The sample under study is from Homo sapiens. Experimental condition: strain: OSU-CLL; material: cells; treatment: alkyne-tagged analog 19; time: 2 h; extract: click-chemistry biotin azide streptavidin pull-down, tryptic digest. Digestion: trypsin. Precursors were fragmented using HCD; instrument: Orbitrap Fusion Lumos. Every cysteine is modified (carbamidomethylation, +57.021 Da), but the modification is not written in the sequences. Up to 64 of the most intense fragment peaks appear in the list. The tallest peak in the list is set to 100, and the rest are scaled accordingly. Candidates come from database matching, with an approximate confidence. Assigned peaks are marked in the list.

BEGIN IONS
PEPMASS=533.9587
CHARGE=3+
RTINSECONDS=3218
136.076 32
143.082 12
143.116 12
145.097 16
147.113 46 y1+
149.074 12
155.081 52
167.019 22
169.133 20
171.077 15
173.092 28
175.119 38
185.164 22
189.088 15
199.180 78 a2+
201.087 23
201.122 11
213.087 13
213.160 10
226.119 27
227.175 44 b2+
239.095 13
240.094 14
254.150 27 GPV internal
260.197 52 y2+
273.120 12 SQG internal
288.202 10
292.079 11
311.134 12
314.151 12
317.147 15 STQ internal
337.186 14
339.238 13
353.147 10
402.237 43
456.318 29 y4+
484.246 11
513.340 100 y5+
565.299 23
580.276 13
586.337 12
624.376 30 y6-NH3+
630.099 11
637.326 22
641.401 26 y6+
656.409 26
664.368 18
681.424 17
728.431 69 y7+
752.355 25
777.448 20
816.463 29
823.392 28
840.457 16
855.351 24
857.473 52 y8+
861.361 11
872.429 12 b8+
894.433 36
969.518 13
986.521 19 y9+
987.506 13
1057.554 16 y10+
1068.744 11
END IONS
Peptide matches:
#1 LLSTQAEESQGPVLK - confident
Mods: none
Elemental formula: C69H118N18O25
Calculated monoisotopic mass: 1598.8516 Da
Mass error: +1.7 ppm
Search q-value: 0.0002
Protein: Pro-interleukin-16 (IL16, Q14005)
Protein positions: 944-958
Protein's organism: Homo sapiens
Neutral mass: 1598.854 Da
Order not fixed by the main ion series: S3-Q5, P12-V13